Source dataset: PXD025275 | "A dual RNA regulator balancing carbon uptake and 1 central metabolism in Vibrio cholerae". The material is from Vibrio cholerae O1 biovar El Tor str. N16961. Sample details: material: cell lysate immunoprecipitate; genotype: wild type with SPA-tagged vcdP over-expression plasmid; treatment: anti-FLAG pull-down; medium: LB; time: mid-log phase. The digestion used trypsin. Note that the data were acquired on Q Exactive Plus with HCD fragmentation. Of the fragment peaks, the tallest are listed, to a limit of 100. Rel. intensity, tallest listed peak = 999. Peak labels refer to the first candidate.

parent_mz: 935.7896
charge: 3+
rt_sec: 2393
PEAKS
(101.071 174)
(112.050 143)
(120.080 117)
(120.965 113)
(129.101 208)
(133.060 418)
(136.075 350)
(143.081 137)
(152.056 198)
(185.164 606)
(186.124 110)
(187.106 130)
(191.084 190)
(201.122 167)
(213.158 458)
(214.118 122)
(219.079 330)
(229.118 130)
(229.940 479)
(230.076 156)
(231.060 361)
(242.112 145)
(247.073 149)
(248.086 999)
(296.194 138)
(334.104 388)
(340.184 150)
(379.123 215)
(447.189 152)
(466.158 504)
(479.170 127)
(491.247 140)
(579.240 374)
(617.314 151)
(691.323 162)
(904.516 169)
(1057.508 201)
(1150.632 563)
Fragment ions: y1 +N = 133.060, y2 +D = 248.086, y3 +M = 379.123, y4 +S = 466.158, y5 +L = 579.240, b2 +VL = 213.158, b4 +YD = 491.247, b6 +AE = 691.323, b19++ = 1057.508, y2-H2O = 230.076, y2-NH3 = 231.060, a2 = 185.164, internal-NV-CO = 186.124, internal-SV = 187.106, internal-SM-CO = 191.084, internal-IS = 201.122, internal-NV = 214.118, internal-SM = 219.079, internal-MD = 247.073, internal-SMD = 334.104, internal-LSMD = 447.189, internal-YDAE = 479.170, imm Q = 101.071, imm Y = 136.075
Leading candidate: VLYDAEISQIHQSVTDTNVILSMDN
Assignment confidence: fairly confident
Modified residues: none
Theoretical neutral mass: 2804.3538 Da
Cleavages seen: 9 of 24
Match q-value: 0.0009
Specificity: one end was not made by the enzyme